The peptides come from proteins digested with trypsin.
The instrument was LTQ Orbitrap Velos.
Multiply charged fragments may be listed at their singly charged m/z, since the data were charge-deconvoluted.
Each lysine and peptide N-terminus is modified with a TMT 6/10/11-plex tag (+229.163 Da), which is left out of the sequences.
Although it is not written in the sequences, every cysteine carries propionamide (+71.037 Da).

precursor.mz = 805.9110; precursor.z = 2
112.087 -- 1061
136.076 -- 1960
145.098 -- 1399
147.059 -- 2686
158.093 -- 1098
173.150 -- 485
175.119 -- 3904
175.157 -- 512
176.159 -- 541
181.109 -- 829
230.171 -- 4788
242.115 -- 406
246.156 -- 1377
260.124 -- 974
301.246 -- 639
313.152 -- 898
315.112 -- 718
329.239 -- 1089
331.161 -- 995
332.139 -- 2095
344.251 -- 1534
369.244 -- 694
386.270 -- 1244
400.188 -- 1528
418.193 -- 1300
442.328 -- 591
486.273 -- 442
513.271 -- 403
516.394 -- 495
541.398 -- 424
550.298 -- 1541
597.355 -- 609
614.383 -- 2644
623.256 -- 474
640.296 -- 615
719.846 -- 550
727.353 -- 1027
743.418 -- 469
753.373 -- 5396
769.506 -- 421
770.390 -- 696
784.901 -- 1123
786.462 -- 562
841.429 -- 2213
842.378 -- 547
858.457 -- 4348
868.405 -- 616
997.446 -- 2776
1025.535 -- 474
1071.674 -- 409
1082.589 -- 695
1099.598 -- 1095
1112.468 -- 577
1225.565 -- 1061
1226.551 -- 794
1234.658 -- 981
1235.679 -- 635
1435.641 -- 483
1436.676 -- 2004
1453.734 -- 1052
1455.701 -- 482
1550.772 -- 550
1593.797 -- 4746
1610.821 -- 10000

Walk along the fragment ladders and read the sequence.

The precursor's neutral mass is 1609.807 Da, given m/z 805.9110 and charge 2+.

The y series is read from the C-terminus and starts from water plus a proton (19.018):
y1 175.119: +156.101 = R
y ion 640.296: +465.177 = an open gap
y ion 753.373: +113.077 = L/I
y ion 868.405: +115.032 = D
y ion 997.446: +129.041 = E
y ion 1112.468: +115.022 = D
y ion 1225.565: +113.097 = L/I
Delta (MH+ - last y): 385.25 = R with the terminal +229.16

b ladder as read from the N-terminus, with a proton (1.007) as the base:
b1 386.270: +385.263 = R with the terminal +229.16
b3 614.383: +228.113 = a gap that could be D + L/I, or E + V, or M + P
b4 743.418: +129.035 = E
b5 858.457: +115.039 = D
b ion 1099.598: +241.141 = a gap that could be L/I + Q
Spacing between the final b ion and MH+ minus water: 493.21 = an open gap

The complement of y 640.296 lies 128.07 from b 1099.598: a gap that could be Q, or A + G
The complement of y 175.119 lies 337.10 from b 1099.598: a gap that could be C(+71.04) + Y

From these steps alone: RLDEDL[128.07 Da][337.10 Da]R. Mass does not tell L from I, so L stands for either.

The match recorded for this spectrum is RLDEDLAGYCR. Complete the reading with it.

- AG: calculated 128.059, observed 128.07
- YC[Propionamide]: calculated 337.110, observed 337.10
Its calculated mass is 1609.809 Da, and the precursor gives 1609.807.

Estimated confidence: 99%
What each peak is:
mz,ion
112.087,imm. R-17
136.076,imm. Y
158.093,y(1)-17
175.119,y(1)
230.171,whole tag
332.139,y(2)-17
386.270,b(1)
486.273,b(6)^2
513.271,b(7)-17^2
550.298,b(8)^2
597.355,b(3)-17
614.383,b(3)
623.256,y(5)-17
640.296,y(5)
743.418,b(4)
753.373,y(6)
841.429,b(5)-17
858.457,b(5)
868.405,y(7)
997.446,y(8)
1025.535,b(7)-17
1082.589,b(8)-17
1099.598,b(8)
1112.468,y(9)
1225.565,y(10)
1610.821,precursor